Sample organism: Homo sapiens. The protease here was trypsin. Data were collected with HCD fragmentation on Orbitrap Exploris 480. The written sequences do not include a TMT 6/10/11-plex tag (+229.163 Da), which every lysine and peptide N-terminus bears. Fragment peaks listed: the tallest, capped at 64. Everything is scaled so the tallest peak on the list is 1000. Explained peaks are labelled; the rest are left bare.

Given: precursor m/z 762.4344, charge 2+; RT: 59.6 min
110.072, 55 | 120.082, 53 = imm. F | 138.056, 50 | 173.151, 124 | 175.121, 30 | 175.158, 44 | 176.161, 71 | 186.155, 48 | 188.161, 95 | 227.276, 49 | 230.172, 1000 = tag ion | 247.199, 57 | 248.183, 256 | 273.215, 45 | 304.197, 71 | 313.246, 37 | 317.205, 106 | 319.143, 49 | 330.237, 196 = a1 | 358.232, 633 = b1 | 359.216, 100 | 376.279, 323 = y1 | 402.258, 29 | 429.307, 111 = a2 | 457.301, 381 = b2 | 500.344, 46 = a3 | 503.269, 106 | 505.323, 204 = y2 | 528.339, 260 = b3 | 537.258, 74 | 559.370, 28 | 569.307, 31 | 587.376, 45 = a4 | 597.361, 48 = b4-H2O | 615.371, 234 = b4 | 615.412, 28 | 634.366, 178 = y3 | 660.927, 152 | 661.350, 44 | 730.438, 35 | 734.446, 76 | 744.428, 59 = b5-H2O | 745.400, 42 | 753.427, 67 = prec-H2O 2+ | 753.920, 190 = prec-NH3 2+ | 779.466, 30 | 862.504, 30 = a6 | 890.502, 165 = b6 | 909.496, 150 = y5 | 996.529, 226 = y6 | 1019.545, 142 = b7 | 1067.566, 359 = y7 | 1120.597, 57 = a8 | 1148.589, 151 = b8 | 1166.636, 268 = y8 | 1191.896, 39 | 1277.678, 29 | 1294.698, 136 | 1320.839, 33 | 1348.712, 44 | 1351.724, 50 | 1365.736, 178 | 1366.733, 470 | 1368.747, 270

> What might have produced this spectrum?
- QVASFQEEK | 99%

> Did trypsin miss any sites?
Zero missed sites.